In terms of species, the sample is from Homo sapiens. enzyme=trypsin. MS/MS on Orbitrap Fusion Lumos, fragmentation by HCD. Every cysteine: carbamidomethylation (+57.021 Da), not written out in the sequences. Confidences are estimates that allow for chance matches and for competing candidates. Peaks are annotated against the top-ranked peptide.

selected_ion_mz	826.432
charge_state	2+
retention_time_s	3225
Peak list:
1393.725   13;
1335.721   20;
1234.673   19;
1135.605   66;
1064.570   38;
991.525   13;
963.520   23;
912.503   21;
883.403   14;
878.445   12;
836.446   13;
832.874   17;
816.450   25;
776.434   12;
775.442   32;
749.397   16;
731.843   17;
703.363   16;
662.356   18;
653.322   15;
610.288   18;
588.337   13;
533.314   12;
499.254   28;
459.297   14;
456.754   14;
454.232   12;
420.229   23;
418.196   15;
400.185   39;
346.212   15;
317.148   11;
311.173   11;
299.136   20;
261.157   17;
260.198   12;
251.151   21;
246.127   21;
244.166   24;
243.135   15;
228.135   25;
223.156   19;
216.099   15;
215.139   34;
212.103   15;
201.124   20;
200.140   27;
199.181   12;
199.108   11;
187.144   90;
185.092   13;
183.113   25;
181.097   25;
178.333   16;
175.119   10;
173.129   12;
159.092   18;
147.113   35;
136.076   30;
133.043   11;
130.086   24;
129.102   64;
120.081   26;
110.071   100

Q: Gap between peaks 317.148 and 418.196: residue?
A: Between the peaks lies a gap of 101.048, matching threonine (T), for which the residue mass is 101.048.

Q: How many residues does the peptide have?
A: 15 residues in total.

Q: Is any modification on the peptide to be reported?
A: No, there is none to report.

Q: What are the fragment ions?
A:
* 147.113 = y1 +K
* 346.212 = y3 +AQ
* 459.297 = y4 +L
* 588.337 = y5 +E
* 703.363 = y6 +D
* 816.450 = y7 +L
* 963.520 = y8 +F
* 1064.570 = y9 +T
* 1135.605 = y10 +A
* 1234.673 = y11 +V
* 1335.721 = y12 +T
* 317.148 = b3 +TSQ
* 418.196 = b4 +T
* 129.102 = y1-H2O
* 130.086 = y1-NH3
* 299.136 = b3-H2O
* 400.185 = b4-H2O
* 499.254 = b5-H2O
* 120.081 = imm F

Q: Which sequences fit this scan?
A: TSQTVATFLDELAQK 99%